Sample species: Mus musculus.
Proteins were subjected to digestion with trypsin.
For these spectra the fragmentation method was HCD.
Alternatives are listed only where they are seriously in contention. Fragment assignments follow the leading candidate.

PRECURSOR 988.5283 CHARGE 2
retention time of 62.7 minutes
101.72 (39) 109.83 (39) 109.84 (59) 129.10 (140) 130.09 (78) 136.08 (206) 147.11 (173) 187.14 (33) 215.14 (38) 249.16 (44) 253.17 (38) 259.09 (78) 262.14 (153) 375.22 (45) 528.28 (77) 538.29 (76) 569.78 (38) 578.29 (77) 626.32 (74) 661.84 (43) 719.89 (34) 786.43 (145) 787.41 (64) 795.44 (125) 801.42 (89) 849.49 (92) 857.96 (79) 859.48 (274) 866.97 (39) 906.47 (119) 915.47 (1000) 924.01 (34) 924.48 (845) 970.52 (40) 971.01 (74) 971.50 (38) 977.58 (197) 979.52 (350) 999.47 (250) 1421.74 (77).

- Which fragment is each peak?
  129.10 (y1-H2O+), 130.09 (y1-NH3+), 136.08 (Imm-Y), 147.11 (y1+), 259.09 (b2+), 262.14 (y2+), 375.22 (y3+), 528.28 (b4+), 538.29 (y4+), 569.78 (b9-NH3++), 578.29 (b9++), 626.32 (b10-NH3++), 661.84 (b11-NH3++), 719.89 (b12++), 801.42 (b13++), 857.96 (b14++), 859.48 (y14++), 906.47 (b15-H2O++), 915.47 (b15++), 924.01 (y15++), 977.58 (y8+), 979.52 (precursor-H2O++), 999.47 (b8+), 1421.74 (b12-NH3+)

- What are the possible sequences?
  EELRELNDRLAVYIDK
Confidence in the match: firm, 99%

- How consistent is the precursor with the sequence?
  A theoretical m/z of 988.5260 puts the error at +2.3 ppm.

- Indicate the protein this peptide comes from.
  Lamin-B1 (Lmnb1, P14733), residues 35 to 50.

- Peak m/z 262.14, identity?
  Ion y2+ is the peak at m/z 262.14: the last 2 residues (DK), charge 1+.